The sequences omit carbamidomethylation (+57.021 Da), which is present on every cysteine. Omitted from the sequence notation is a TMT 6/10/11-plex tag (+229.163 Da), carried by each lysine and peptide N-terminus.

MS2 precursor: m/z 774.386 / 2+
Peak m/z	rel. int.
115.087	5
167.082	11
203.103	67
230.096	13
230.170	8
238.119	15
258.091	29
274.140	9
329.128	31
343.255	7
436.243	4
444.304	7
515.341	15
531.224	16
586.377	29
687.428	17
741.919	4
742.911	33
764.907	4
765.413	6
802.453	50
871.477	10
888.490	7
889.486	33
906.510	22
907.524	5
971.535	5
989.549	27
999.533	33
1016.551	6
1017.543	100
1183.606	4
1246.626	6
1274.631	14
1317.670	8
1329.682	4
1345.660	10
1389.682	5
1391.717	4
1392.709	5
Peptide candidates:
1) LTAATDSQPCAPS, probability 99%
PTMs: only the fixed ones
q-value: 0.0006
Protein match: Flagellar associated protein (CHLRE_02g081050v5, A0A2K3E0J7)
Position in protein: 475-487
Taxon: Chlamydomonas reinhardtii
Fragment assignments: 203.103 = y2, 230.096 = internal-PC-CO, 230.170 = cleaved tag, 258.091 = internal-PC, 274.140 = y3, 329.128 = internal-PCA, 343.255 = b1, 444.304 = b2, 515.341 = b3, 531.224 = y5, 586.377 = b4, 687.428 = b5, 802.453 = b6, 871.477 = b7-H2O, 889.486 = b7, 989.549 = a8, 999.533 = b8-H2O, 1017.543 = b8, 1246.626 = a10, 1274.631 = b10, 1317.670 = a11, 1345.660 = b11

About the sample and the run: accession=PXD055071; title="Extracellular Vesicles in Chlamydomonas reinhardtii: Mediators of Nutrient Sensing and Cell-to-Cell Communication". Sample organism: Chlamydomonas reinhardtii. Recorded for this sample: material: extracellular vesicles from culture medium. Digestion: trypsin. Instrument: Orbitrap Fusion; fragmentation: HCD.